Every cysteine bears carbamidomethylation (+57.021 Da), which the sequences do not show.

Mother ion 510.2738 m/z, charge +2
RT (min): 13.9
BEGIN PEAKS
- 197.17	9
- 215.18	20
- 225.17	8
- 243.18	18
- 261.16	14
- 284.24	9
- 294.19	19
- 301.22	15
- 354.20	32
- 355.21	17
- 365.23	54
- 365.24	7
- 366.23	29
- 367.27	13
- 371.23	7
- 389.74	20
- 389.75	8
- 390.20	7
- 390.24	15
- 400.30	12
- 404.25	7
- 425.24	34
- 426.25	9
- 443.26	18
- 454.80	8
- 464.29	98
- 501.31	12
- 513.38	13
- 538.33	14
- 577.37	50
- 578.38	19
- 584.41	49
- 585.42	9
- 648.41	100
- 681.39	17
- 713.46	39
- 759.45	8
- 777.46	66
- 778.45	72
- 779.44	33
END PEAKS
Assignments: 294.19 y2; 365.23 y3; 464.29 y4; 577.37 y5; 648.41 y6; 777.46 y7; 243.18 b2; 443.26 b4; 759.45 y7-H2O; 225.17 b2-H2O; 354.20 b3-H2O; 425.24 b4-H2O; 538.33 b5-H2O; 215.18 a2; 501.31 prec-H2O^2; 426.25 b4-H2O+i; 578.38 y5+i
Peptide: ELEALVAM[Oxidation]K - 99%
Modified residues: oxidation on M8
Precursor error: -3.8 ppm
Share of listed intensity explained: 57%
Cleavages seen: 6 of 8
Precursor neutral mass: 1018.533 Da

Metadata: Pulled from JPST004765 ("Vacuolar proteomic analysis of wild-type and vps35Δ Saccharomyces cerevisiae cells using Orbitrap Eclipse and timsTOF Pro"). Species sampled: Saccharomyces cerevisiae. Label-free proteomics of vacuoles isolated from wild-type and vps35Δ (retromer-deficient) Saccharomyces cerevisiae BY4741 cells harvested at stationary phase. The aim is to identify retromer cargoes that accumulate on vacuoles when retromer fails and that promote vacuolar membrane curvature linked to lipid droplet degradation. The sample: strain: BY4741; material: isolated vacuoles; genotype: wild type; time: stationary phase. Proteins were subjected to digestion with trypsin. The fragment scans are low resolution (about ±0.5 m/z).